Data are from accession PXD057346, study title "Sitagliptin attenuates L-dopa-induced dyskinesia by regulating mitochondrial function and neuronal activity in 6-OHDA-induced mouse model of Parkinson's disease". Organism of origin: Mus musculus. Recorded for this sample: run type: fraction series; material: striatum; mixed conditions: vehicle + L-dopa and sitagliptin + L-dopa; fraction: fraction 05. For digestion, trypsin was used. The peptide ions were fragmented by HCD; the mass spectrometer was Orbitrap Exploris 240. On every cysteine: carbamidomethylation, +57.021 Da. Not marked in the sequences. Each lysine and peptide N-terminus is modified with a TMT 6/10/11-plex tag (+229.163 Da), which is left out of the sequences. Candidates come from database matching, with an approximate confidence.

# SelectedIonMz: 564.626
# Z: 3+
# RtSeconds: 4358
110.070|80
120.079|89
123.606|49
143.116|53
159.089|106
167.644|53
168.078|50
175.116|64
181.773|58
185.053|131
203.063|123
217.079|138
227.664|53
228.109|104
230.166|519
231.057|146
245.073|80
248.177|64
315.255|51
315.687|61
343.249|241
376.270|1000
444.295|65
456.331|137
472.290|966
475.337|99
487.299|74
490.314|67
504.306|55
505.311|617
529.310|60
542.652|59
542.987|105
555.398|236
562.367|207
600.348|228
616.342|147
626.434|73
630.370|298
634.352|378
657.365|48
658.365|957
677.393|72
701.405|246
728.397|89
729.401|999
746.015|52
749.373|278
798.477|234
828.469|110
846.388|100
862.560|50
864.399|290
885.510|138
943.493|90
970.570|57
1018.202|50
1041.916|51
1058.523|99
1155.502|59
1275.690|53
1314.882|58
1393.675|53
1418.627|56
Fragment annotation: 376.270 is y1 +K | 505.311 is y2 +E | 634.352 is y3 +E | 749.373 is y4 +D | 864.399 is y5 +D | 343.249 is b1 +L | 472.290 is b2 +E | 658.365 is b3 +W | 729.401 is b4 +A | 828.469 is b5 +V | 943.493 is b6 +D | 1058.523 is b7 +D | 487.299 is y2-H2O | 616.342 is y3-H2O | 846.388 is y5-H2O | 315.255 is a1 | 444.295 is a2 | 630.370 is a3 | 701.405 is a4 | 203.063 is internal DD-CO | 217.079 is internal DE-CO | 231.057 is internal DD | 245.073 is internal DE | 159.089 is Imm-W | 230.166 is whole tag
Ranking:
  LEWAVDDEEK	99%
PTMs: only the fixed ones; Monoisotopic mass: 1690.8820 Da; Explained intensity: 71%; Backbone bonds with an ion: 9 of 9; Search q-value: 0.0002; Source protein: PH and SEC7 domain-containing protein 3 (Psd3, Q2PFD7); Position in protein: 725-734; Species: Mus musculus; Residues the ladder does not order: none